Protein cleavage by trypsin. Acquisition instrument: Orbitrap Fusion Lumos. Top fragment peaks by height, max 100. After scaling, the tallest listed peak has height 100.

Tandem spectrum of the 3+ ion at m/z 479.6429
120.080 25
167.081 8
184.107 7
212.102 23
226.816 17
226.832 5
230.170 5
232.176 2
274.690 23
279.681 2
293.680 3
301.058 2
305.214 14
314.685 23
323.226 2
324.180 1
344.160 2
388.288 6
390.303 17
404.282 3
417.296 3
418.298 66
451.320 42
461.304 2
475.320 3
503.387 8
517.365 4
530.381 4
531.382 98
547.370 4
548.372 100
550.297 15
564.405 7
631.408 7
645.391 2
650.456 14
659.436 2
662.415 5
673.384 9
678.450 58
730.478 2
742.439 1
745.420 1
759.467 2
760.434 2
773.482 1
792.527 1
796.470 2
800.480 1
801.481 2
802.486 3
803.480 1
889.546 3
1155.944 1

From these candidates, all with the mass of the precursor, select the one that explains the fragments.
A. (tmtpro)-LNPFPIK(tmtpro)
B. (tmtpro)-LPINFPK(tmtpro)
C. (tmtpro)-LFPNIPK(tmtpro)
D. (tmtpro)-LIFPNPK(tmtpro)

D, sequence (tmtpro)-LIFPNPK(tmtpro). Totals of matched b and y ions: 3 for A, 5 for B, 6 for C and 9 for D.

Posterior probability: 98%
Fragment annotation: 451.320 is y1, 548.372 is y2, 274.690 is y2++, 662.415 is y3, 759.467 is y4, 418.298 is b1, 531.382 is b2, 678.450 is b3, 889.546 is b5, 645.391 is y3-NH3, 742.439 is y4-NH3, 390.303 is a1, 503.387 is a2, 650.456 is a3, 184.107 is int. PN-CO, 212.102 is int. PN, 120.080 is imm(F), 305.214 is tag ion